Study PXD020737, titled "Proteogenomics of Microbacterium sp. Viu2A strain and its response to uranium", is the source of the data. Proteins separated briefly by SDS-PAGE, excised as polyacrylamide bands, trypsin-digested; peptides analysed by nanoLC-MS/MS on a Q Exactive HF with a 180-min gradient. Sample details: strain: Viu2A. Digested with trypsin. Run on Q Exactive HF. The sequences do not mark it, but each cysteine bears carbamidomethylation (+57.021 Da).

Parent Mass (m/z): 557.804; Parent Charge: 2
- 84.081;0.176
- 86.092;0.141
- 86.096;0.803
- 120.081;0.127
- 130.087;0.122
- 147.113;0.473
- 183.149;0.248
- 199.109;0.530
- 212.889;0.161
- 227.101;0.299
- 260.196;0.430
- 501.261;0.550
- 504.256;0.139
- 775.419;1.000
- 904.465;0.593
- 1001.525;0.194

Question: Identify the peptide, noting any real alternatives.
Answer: LPEGLTDELK [high, 99%]

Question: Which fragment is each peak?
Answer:
- 84.081: K-NH3 immonium
- 86.096: L/I immonium
- 130.087: y1-NH3
- 147.113: y1
- 183.149: a2
- 199.109: int(PE-CO)
- 227.101: int(PE)
- 260.196: y2
- 501.261: y9^2+
- 775.419: y7
- 904.465: y8
- 1001.525: y9

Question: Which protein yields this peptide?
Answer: BMP family ABC transporter substrate-binding protein (F6W70_15140, A0AAD3X3H5, Microbacterium maritypicum), residues 342 to 351; number of other genes with the same peptide: 1.

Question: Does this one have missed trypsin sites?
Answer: Missed cleavages: none.

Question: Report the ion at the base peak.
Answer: At m/z 775.419: y7, corresponding to the last 7 residues (GLTDELK), charge 1+.